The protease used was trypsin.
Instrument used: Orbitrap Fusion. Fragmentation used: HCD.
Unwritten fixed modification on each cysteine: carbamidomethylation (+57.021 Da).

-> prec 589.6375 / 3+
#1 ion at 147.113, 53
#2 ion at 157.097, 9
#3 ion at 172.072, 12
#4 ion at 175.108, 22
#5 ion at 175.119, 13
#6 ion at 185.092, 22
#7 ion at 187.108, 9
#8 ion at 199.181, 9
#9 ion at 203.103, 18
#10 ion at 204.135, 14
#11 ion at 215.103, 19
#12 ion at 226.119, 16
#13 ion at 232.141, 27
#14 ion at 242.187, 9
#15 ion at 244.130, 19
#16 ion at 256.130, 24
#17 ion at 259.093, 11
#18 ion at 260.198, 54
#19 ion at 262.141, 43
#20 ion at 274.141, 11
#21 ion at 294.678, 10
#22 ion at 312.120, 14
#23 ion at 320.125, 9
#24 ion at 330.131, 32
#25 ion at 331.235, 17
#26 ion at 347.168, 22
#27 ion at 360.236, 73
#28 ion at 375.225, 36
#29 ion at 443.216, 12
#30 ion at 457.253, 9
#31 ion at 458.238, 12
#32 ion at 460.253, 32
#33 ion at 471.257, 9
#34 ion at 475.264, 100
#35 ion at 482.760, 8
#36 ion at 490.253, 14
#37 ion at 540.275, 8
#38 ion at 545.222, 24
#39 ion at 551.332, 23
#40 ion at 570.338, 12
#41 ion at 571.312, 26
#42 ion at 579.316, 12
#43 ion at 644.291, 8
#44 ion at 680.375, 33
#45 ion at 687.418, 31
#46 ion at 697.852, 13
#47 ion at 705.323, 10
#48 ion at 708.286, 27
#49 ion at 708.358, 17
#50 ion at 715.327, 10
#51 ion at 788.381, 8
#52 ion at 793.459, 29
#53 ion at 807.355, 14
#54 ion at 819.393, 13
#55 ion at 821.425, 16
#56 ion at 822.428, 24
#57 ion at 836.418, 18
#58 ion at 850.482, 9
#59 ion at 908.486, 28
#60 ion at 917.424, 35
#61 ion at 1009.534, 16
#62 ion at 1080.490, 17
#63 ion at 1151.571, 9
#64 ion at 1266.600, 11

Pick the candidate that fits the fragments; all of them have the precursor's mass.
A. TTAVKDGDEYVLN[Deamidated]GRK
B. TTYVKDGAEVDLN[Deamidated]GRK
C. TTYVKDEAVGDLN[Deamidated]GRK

The answer is TTAVKDGDEYVLN[Deamidated]GRK, option A. Matching the b and y ions to the spectrum gives 14 for A, 7 for B and 6 for C.

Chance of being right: 0.99
Peak labels:
147.11	y1
175.11	a2
185.09	b2-H2O
203.10	b2
256.13	b3-H2O
274.14	b3
294.68	y5^2+
360.24	y3
457.25	y4-H2O
458.24	y4-NH3
475.26	y4
687.42	y6
697.85	y12^2+
788.38	b8
850.48	y7
917.42	b9
1080.49	b10
1151.57	y10
1266.60	y11